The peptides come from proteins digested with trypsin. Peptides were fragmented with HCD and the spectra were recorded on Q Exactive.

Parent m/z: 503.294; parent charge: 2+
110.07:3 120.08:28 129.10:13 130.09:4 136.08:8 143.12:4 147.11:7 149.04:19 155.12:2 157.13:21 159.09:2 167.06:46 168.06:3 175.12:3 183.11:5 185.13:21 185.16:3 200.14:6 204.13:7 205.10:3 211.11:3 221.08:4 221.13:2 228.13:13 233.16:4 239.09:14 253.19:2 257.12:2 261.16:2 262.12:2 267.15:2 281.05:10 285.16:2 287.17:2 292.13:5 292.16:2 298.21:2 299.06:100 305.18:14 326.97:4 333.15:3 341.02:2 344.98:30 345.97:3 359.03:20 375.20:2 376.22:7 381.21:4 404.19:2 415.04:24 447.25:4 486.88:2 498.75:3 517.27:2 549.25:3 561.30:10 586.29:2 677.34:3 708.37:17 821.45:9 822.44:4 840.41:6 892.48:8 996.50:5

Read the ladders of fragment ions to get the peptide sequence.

Precursor neutral mass is 1004.573 Da (m/z 503.294, charge state 2+).

Here is the y series, read from the C-terminus and starting from water plus a proton (19.018):
y1 147.11: +128.09 = K
y2 204.13: +57.02 = G
y3 305.18: +101.05 = T
y4 376.22: +71.04 = A
y5 447.25: +71.03 = A
y6 561.30: +114.05 = N
y7 708.37: +147.07 = F
y8 821.45: +113.08 = L/I
y9 892.48: +71.03 = A
Step from the final y ion to the whole peptide (MH+): 113.10 = L/I

b ladder from the N-terminus, baseline proton = 1.007:
b2 185.13: +184.12 = tentatively A + L/I, order unknown
b3 298.21: +113.08 = L/I

We match the spectrum to IALFNAATGK, calculated mass 1004.565 Da. Note that the steps do not separate L from I.

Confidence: 0.99
Identified fragments: 120.08 -> immonium F | 129.10 -> y1-H2O | 130.09 -> y1-NH3 | 147.11 -> y1 | 157.13 -> a2 | 185.13 -> b2 | 204.13 -> y2 | 257.12 -> internal-NAA | 287.17 -> y3-H2O | 298.21 -> b3 | 305.18 -> y3 | 333.15 -> internal-FNA | 375.20 -> internal-LFN | 376.22 -> y4 | 404.19 -> internal-FNAA | 447.25 -> y5 | 561.30 -> y6 | 708.37 -> y7 | 821.45 -> y8 | 892.48 -> y9